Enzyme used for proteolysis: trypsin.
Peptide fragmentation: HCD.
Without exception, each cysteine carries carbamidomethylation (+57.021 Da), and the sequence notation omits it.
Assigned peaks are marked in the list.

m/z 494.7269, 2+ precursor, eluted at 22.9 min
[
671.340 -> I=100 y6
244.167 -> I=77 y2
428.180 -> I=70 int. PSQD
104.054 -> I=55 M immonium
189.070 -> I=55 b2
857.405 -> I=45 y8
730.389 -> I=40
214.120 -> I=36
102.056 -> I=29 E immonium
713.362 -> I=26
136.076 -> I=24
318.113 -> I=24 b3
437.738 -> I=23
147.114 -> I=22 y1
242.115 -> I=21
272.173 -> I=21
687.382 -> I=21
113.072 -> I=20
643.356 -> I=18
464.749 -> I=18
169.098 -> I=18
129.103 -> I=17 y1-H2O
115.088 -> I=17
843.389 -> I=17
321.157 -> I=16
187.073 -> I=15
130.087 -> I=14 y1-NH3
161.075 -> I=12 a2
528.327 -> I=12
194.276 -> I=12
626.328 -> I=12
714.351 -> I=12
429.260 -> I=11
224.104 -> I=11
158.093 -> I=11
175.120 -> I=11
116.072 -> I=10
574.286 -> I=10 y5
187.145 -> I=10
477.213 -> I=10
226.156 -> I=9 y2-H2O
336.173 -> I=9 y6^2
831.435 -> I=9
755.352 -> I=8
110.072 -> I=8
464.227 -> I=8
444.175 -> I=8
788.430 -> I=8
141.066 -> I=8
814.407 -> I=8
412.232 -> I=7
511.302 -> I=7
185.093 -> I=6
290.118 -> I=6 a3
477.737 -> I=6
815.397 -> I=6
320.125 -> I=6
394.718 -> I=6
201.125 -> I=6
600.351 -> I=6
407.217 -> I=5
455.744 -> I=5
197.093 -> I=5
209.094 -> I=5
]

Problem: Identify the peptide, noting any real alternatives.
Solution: MGEPSQDPK
Confidence in the match: 0.99

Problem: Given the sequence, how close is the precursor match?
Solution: Computed m/z 494.7238, giving +6.2 ppm error.